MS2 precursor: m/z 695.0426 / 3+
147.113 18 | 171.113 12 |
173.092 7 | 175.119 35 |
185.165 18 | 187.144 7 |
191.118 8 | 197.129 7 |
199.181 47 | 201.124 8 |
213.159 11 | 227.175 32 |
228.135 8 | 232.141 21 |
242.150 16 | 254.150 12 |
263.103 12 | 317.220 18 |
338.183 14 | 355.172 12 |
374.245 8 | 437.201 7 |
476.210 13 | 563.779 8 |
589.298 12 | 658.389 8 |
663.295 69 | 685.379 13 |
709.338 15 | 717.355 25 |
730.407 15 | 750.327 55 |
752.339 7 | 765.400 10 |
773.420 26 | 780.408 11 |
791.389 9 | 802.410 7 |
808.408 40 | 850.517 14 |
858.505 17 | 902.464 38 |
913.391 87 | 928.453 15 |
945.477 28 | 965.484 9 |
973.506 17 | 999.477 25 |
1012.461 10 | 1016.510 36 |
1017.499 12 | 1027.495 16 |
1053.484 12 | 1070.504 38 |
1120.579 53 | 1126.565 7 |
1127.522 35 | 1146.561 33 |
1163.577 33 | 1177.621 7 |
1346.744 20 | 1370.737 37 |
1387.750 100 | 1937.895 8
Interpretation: VAAK(+57.02)LAGLTGQNEDQNVGIK [doubtful, 30%]
Observed mass: 2082.106 Da
What each peak is:
| m/z | ion |
|---|---|
| 147.113 | y1 |
| 317.220 | y3 |
| 658.389 | y6 |
| 773.420 | y7 |
| 902.464 | y8 |
| 1016.510 | y9 |
| 171.113 | b2 |
| 242.150 | b3 |
| 999.477 | y9-NH3 |
| 1126.565 | y10-H2O |
| 1127.522 | y10-NH3 |
| 563.779 | y10-H2O^2 |

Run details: The sample was prepared from Enterobacter cloacae. Proteolysis was carried out with trypsin. Recorded on Q Exactive Plus. The software merged each recognised isotope cluster into one peak at charge 1.